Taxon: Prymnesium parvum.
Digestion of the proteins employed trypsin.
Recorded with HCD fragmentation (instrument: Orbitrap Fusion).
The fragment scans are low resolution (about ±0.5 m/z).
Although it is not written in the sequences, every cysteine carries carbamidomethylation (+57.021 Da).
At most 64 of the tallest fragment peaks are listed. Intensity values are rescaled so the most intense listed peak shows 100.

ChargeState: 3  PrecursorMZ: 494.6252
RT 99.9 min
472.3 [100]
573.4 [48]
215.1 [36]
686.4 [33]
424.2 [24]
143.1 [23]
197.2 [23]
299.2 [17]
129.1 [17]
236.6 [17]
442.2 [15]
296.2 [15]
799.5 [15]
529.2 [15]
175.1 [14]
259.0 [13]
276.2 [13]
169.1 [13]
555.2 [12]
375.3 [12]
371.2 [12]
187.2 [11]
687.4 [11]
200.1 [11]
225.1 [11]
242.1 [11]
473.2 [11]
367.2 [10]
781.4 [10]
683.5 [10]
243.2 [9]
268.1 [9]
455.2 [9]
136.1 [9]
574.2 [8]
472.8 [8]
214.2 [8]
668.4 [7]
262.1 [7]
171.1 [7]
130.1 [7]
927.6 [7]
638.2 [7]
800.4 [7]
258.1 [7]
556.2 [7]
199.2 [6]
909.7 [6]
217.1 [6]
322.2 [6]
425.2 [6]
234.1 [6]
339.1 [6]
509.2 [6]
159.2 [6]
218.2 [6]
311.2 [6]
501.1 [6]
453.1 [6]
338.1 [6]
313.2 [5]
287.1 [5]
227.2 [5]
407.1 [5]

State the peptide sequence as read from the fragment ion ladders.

The precursor appears at m/z 494.6252 with charge 3+; its neutral mass is 1480.854 Da.

y-ion series, C-terminus onward, starting at 19.018 (water plus a proton):
y1 175.1: +156.1 = R
y2 276.2: +101.1 = T
y3 375.3: +99.1 = V
y4 472.3: +97.0 = P
y5 573.4: +101.1 = T
y6 686.4: +113.0 = L/I
y7 799.5: +113.1 = L/I
y8 927.6: +128.1 = K/Q
Between the last y ion and the whole peptide (MH+): 554.3 = a stretch of undetermined residues

From the N-terminus, the b series, with one proton (1.007) as its origin:
b ion 442.2: +441.2 = a stretch of undetermined residues
b ion 683.5: +241.3 = a gap (could be K/Q + L/I, in either order)

Given the precursor mass, the b ion at 442.2 and the y ion at 927.6 break bonds that are 113.1 apart: L/I

Result: <441.2>L(K/Q)LLTPVTR, incomplete where a mass is shown. Each L may be isoleucine.

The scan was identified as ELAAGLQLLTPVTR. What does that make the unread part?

Gap 441.2 -> ELAAG (441.222)
Total: 1480.861 Da calculated, 1480.854 Da from the precursor.

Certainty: 0.99
Annotation:
- 175.1: y1
- 215.1: a2
- 225.1: b2-H2O
- 258.1: y2-H2O
- 276.2: y2
- 287.1: y5++
- 296.2: b3-H2O
- 367.2: b4-H2O
- 375.3: y3
- 424.2: b5-H2O
- 425.2: b5-H2O 13C
- 442.2: b5
- 472.3: y4
- 573.4: y5
- 574.2: y5 13C
- 683.5: b7
- 686.4: y6
- 687.4: y6 13C
- 799.5: y7
- 800.4: y7 13C
- 927.6: y8